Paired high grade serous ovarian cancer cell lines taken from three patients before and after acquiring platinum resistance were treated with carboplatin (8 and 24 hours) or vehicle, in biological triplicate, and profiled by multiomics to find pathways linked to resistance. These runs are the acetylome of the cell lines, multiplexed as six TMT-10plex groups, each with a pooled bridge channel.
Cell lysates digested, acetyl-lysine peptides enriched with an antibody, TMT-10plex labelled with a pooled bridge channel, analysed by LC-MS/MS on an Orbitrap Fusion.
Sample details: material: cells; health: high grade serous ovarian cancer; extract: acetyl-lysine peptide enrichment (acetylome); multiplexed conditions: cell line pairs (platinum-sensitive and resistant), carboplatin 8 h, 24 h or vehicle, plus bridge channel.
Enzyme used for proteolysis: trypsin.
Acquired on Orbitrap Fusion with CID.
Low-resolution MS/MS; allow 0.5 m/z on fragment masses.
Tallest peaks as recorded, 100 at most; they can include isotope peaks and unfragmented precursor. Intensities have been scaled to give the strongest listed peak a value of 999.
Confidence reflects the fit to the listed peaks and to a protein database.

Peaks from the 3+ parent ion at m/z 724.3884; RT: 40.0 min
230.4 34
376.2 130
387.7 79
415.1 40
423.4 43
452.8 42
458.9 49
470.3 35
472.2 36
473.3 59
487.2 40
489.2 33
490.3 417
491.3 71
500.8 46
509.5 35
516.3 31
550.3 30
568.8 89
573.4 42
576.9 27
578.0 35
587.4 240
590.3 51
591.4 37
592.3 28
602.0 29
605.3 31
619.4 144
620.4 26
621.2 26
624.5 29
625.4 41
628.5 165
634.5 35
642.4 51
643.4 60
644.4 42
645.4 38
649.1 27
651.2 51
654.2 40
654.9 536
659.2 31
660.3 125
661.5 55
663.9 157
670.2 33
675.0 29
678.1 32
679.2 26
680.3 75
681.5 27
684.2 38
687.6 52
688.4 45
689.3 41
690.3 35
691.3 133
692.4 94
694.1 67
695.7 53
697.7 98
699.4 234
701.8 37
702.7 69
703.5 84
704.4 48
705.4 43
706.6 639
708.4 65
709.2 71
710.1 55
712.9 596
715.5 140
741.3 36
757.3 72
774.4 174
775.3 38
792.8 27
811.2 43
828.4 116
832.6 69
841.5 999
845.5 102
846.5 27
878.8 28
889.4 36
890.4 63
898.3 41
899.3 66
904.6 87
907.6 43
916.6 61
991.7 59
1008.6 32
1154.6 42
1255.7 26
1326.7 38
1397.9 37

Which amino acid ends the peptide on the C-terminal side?
Lysine, symbol K.

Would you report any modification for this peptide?
Yes. To report: a TMT 6/10/11-plex tag on the N-terminus, acetylation on K14 and a TMT 6/10/11-plex tag on K16.

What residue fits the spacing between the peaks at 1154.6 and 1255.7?
A gap of 101.1 fits threonine (T), residue mass 101.0.

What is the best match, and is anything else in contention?
[TMT6plex]-TGQAPGYSYTAANK[Acetyl]NK[TMT6plex] - secure

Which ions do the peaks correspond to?
841.5 is b14 2+, 654.9 is b11-H2O 2+, 490.3 is y2, 587.4 is b4, 699.4 is b12 2+, 774.4 is y4, 628.5 is b10 2+, 663.9 is b11 2+, 619.4 is b10-H2O 2+, 376.2 is y1, 660.3 is y3, 828.4 is y13 2+ or y5-NH3, 845.5 is y5, 568.8 is b9-H2O 2+, 904.6 is b7, 491.3 is y2 iso1, 916.6 is y6, 1154.6 is b9, 1326.7 is b11, 775.3 is y4 iso1, 684.2 is b5, 741.3 is b6, 634.5 is y9 2+, 516.3 is b3, 846.5 is y5 iso1, 1255.7 is b10

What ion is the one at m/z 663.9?
m/z 663.9 is labelled b11 2+, which refers to the first 11 residues (TGQAPGYSYTA), charge 2+.

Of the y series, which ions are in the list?
y1, y2, y3, y4, y5, y6 and y9.

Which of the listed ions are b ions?
b3, b4, b5, b6, b7, b9, b10, b11, b12 and b14.